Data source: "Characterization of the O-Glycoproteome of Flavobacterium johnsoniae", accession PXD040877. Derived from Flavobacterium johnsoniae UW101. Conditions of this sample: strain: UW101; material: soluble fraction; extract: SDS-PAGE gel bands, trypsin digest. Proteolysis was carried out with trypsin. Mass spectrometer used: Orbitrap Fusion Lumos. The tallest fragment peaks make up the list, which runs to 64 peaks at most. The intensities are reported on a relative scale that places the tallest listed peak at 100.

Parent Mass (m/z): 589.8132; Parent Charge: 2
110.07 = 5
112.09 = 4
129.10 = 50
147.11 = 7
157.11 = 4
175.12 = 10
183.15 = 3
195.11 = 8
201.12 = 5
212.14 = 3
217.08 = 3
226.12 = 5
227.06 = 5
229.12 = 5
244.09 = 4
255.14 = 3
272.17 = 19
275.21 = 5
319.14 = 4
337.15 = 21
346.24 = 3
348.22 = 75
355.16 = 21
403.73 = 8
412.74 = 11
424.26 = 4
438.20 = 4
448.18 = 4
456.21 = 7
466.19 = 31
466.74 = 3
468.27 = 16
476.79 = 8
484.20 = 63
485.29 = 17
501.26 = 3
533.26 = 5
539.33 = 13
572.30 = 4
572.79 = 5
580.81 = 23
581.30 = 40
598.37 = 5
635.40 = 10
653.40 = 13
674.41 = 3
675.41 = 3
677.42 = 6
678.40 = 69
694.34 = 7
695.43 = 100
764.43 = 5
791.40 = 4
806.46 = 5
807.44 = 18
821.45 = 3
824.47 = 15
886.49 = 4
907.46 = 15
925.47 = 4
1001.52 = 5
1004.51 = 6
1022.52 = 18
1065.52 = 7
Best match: EN[Ammonia-loss]KEPIGRPR
Confidence: moderate, 75%
Not ruled out: n/a
Matched peaks: 175.12 (y1+ +R), 272.17 (y2+ +P), 485.29 (y4+ +GR), 598.37 (y5+ +I), 695.43 (y6+ +P), 348.22 (y6++), 824.47 (y7+ +E), 412.74 (y7++), 476.79 (y8++ +K), 227.06 (b2+ +EN[Ammonia-loss]), 355.16 (b3+ +K), 484.20 (b4+ +E), 694.34 (b6+ +PI), 907.46 (b8+ +GR), 1004.51 (b9+ +P), 157.11 (y1-H2O+), 255.14 (y2-NH3+), 468.27 (y4-NH3+), 678.40 (y6-NH3+), 806.46 (y7-H2O+), 807.44 (y7-NH3+), 403.73 (y7-H2O++), 337.15 (b3-H2O+), 466.19 (b4-H2O+), 456.21 (a4+), 580.81 (prec-H2O++), 581.30 (prec-NH3++), 226.12 (internal-N[Ammonia-loss]K), 424.26 (internal-PIGR), 112.09 (imm(R-NH3))